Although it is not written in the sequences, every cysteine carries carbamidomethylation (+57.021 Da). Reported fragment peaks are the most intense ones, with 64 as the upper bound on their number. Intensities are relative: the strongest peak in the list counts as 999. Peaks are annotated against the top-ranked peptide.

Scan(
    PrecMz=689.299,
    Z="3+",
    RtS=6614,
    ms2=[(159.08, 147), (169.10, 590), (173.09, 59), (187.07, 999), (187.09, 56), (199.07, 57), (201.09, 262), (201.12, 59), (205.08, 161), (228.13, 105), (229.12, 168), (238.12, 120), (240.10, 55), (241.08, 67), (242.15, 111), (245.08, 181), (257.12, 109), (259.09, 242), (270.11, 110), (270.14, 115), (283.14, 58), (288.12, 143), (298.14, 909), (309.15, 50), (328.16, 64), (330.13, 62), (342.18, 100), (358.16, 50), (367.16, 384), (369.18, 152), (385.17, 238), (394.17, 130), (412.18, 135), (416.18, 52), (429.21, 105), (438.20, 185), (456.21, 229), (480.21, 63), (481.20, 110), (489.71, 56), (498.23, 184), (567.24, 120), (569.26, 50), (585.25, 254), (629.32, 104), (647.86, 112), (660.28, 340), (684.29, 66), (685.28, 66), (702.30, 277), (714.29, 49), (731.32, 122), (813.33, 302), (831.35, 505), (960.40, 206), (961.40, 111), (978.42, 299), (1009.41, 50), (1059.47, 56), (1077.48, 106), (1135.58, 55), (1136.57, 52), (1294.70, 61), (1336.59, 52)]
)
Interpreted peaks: 187.07: y_2-H2O+; 298.14: int. EAP; 169.10: int. AP; 831.35: b_9+; 660.28: y_7+; 813.33: b_9-H2O+; 978.42: b_10+; 702.30: b_8+; 201.09: int. EA; 585.25: int. PAESAE; 259.09: int. EE; 385.17: int. PAES; 456.21: int. PAESA; 960.40: b_10-H2O+; 498.23: b_6-H2O+; 245.08: int. DE; 229.12: int. VE; 205.08: y_2+; 369.18: int. EAPA; 159.08: int. SA; 288.12: int. AES; 412.18: b_5-NH3+; 731.32: y_8+; 961.40: b_10-NH3+; 270.11: int. AES-H2O; 257.12: b_3+; 1077.48: b_11+; 429.21: b_5+; 241.08: int. EE-H2O; 684.29: b_8-H2O+; 685.28: b_8-NH3+; 328.16: b_4+; 330.13: int. EEA; 201.12: int. VE-CO; 173.09: int. AT; 1059.47: b_11-H2O+; 240.10: b_3-NH3+; 358.16: int. VEE; 569.26: b_7-H2O+
Call: QGAATSADEFVEEAPAESAEG (0.99)
Elemental formula: C85H128N22O38
Calculated mass: 2064.8760 Da
Bond coverage: 10 of 20
Protein: Small ribosomal subunit protein uS2 (rpsB, O82850)
Species: Pseudomonas aeruginosa
Precursor neutral mass: 2064.875 Da
Stretches of unproven order: Q1-A3, S6-D8, P15-A19, E20-G21

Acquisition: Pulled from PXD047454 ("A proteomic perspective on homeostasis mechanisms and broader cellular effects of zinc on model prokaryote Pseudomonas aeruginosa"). This sample is of Pseudomonas aeruginosa PAO1 origin. Recorded for this sample: material: cells; medium: M9 minimal medium; time: 16 h (mid-log phase). Peptides were produced with trypsin as the protease. Spectra were acquired on Q Exactive.